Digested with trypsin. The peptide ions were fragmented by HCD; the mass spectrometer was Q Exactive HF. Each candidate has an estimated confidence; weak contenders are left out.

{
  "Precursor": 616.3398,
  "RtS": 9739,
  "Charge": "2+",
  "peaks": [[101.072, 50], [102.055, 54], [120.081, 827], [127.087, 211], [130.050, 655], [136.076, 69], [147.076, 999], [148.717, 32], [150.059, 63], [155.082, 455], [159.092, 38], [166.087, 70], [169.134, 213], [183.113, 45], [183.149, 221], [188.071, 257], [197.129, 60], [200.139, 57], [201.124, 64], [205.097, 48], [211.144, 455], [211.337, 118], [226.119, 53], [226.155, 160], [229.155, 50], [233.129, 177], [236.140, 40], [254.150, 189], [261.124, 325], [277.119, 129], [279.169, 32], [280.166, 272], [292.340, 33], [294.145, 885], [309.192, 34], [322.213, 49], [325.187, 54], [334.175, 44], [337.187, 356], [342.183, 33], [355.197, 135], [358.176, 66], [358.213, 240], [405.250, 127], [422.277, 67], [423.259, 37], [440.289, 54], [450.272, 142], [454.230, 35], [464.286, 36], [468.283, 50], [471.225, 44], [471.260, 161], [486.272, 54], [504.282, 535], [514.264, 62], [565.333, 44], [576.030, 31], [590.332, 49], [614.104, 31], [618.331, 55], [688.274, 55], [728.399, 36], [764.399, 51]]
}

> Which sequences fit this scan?
GPVTIPYPLFQ
Conf.: firm

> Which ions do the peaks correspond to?
y1 147.08; y2 294.15; y4 504.28; y6 764.40; b2 155.08; b3 254.15; b4 355.20; b5 468.28; b6 565.33; b7 728.40; y1-NH3 130.05; y2-NH3 277.12; y4-H2O 486.27; b3-H2O 236.14; b4-H2O 337.19; b5-H2O 450.27; a2 127.09; a3 226.16; a5 440.29; int(PV-CO) 169.13; int(VT-H2O) 183.11; int(IP-CO) 183.15; int(PV) 197.13; int(VT) 201.12; int(IP) 211.14; int(PY-CO) 233.13; int(PY) 261.12; int(PYP) 358.18; int(PLF) 358.21; int(IPYP) 471.26; int(PYPLF) 618.33; Imm-Q 101.07; Imm-F 120.08; Imm-Y 136.08

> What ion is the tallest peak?
The peak at m/z 147.076 is assigned to y1, which represents the last residue (Q), charge 1+.